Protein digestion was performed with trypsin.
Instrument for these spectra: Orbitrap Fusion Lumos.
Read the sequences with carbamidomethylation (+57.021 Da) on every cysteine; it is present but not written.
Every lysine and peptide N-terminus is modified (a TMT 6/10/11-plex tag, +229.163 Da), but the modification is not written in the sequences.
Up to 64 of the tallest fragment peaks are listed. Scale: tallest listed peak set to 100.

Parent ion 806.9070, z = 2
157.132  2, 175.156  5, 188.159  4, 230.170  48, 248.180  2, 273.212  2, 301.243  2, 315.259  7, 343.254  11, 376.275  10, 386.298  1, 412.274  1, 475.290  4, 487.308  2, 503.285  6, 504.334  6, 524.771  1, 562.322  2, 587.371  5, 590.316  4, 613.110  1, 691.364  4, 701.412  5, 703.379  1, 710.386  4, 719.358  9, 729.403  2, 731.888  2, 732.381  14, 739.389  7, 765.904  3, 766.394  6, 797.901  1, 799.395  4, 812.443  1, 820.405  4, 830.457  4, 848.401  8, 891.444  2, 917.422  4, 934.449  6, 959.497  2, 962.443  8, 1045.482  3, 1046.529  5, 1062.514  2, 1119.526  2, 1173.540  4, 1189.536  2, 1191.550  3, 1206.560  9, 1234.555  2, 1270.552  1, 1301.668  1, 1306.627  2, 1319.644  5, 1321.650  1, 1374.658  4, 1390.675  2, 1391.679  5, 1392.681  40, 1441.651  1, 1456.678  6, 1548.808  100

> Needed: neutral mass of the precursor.
That works out to 1611.799 Da: (m/z − 1.00728) × 2.

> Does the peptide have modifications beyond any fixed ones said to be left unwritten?
Yes. Modification(s): oxidation on M7.

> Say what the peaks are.
376.28: y1
504.33: y2
1270.55: y8
343.25: b1
503.29: b2
590.32: b3
719.36: b4
848.40: b5
962.44: b6
487.31: y2-17
587.37: y3-64
701.41: y4-64
830.46: y5-64
959.50: y6-64
1046.53: y7-64
1206.56: y8-64
1045.48: b7-64
1173.54: b8-64
315.26: a1
475.29: a2
562.32: a3
691.36: a4
820.41: a5
934.45: a6
797.90: p-18(2+)
230.17: whole tag

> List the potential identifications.
LCSEENM[Oxidation]QK
Conf.: 0.99

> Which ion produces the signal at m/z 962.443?
The ion b6 gives the peak at m/z 962.443; it corresponds to the first 6 residues (LCSEEN), charge 1+.